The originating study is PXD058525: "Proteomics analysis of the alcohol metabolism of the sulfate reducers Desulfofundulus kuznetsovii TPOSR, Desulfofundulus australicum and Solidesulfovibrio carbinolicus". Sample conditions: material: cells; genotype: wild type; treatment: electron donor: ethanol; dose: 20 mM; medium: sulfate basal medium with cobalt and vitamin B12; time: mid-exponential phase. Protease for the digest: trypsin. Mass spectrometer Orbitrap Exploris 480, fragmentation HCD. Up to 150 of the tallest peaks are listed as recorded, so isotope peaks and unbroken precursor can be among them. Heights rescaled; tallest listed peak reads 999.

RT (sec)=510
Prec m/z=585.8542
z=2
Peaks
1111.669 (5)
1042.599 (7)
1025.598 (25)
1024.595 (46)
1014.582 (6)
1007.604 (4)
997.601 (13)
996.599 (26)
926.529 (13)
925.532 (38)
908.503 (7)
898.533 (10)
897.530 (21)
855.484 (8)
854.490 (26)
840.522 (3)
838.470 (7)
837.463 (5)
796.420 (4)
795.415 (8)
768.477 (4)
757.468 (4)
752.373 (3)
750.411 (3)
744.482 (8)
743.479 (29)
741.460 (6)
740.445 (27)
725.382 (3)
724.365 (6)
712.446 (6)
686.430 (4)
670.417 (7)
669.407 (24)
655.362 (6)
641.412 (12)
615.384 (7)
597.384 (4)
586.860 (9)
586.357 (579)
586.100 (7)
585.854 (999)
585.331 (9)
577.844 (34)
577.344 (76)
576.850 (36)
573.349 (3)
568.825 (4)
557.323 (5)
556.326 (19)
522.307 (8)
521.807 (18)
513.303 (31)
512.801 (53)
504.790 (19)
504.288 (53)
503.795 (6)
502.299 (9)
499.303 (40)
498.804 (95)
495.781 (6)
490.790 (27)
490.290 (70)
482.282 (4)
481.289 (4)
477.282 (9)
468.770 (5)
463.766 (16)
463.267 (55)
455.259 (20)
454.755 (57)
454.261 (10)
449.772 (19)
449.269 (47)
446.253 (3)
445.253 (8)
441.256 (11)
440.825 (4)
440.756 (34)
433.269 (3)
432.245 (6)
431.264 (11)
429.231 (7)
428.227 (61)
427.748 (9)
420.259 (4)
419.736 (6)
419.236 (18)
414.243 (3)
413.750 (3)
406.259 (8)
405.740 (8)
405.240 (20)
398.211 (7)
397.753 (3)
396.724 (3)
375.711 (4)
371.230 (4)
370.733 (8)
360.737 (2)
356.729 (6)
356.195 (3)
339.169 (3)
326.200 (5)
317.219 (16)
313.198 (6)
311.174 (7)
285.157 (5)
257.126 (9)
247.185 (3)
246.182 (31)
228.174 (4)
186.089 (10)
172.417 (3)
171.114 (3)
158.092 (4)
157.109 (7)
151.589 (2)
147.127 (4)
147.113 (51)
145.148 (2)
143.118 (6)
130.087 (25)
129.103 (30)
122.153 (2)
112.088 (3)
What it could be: {"RGVDKLANAVK": 0.99}
Modifications: none | Calculated monoisotopic mass: 1169.6881 Da | Cleavages seen: 8 of 10 | Order not fixed by the main ion series: R1-V3
Peak assignments: 147.113 (y1 +K), 246.182 (y2 +V), 317.219 (y3 +A), 431.264 (y4 +N), 502.299 (y5 +A), 615.384 (y6 +L), 743.479 (y7 +K), 313.198 (b3 +RGV), 428.227 (b4 +D), 556.326 (b5 +K), 669.407 (b6 +L), 740.445 (b7 +A), 854.490 (b8 +N), 427.748 (b8^2), 925.532 (b9 +A), 463.267 (b9^2), 1024.595 (b10 +V), 512.801 (b10^2), 129.103 (y1-H2O), 130.087 (y1-NH3), 228.174 (y2-H2O), 996.599 (y10-H2O), 498.804 (y10-H2O^2), 326.200 (b6-H2O^2), 837.463 (b8-NH3), 419.236 (b8-NH3^2), 908.503 (b9-NH3), 454.261 (b9-H2O^2), 454.755 (b9-NH3^2), 503.795 (b10-H2O^2), 504.288 (b10-NH3^2), 641.412 (a6), 712.446 (a7), 897.530 (a9), 576.850 (p-H2O^2), 577.344 (p-NH3^2), 585.854 (p^2), 143.118 (AV-CO internal), 158.092 (AN-CO internal), 171.114 (AV internal), 186.089 (AN internal), 257.126 (ANA internal), 285.157 (NAV internal), 356.195 (ANAV internal), 112.088 (imm. R-NH3), 247.185 (y2 M+1), 419.736 (b8-NH3^2 M+1), 429.231 (b4 M+1), 455.259 (b9-NH3^2 M+1), 463.766 (b9^2 M+1), 499.303 (y10-H2O^2 M+1), 504.790 (b10-NH3^2 M+1), 513.303 (b10^2 M+1), 577.844 (p-NH3^2 M+1), 586.357 (p^2 M+1), 586.860 (p^2 M+2), 670.417 (b6 M+1), 744.482 (y7 M+1), 898.533 (a9 M+1), 926.529 (b9 M+1), 997.601 (y10-H2O M+1), 1025.598 (b10 M+1)